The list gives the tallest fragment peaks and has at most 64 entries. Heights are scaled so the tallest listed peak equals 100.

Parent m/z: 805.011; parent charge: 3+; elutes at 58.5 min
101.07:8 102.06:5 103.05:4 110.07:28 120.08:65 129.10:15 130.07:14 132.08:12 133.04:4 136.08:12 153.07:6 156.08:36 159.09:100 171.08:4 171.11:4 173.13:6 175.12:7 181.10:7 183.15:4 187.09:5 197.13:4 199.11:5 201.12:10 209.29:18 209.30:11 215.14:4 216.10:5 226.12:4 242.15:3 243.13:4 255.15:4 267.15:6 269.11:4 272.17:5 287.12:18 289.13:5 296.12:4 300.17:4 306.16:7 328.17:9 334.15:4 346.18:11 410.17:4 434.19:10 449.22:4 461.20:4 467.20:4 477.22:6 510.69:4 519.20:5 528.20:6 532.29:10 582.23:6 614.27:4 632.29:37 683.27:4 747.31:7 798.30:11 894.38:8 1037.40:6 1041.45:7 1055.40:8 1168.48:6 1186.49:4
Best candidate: SNQHDTDSTSLWFFDPTFMH [0.99]
Mods: none; Formula: C108H145N27O35S; Matched intensity: 70%; From protein: Ig-like domain-containing protein (A0A1I8I158); Protein's organism: Macrostomum lignano; Precursor neutral mass: 2412.011 Da; Cleavage: one end was not made by the enzyme; Residues whose order the peaks leave open: S1-H4, S8-L11, P16-T17
Explained peaks: 156.08 = y(1), 287.12 = y(2), 434.19 = y(3), 632.29 = y(5), 747.31 = y(6), 894.38 = y(7), 1041.45 = y(8), 614.27 = y(9)++, 467.20 = b(4), 582.23 = b(5), 683.27 = b(6), 798.30 = b(7), 1186.49 = b(11), 269.11 = y(2)-H2O, 1055.40 = b(10)-H2O, 528.20 = b(10)-H2O++, 1168.48 = b(11)-H2O, 171.11 = internal-PT-CO, 173.13 = internal-SL-CO, 181.10 = internal-PT-H2O, 199.11 = internal-PT, 201.12 = internal-SL, 300.17 = internal-LW, 306.16 = internal-WF-CO, 328.17 = internal-PTF-H2O, 334.15 = internal-WF, 346.18 = internal-PTF, 410.17 = internal-FFD, 461.20 = internal-FDPT, 477.22 = internal-PTFM, 101.07 = immonium Q, 110.07 = immonium H, 120.08 = immonium F, 159.09 = immonium W

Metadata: Sample origin: Macrostomum lignano. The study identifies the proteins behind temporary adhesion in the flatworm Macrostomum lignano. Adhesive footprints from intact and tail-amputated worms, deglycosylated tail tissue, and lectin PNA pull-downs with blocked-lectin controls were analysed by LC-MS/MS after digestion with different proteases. Conditions of this sample: strain: DV1. The digest was prepared with trypsin. Tandem mass spectra were obtained on Q Exactive by means of HCD fragmentation.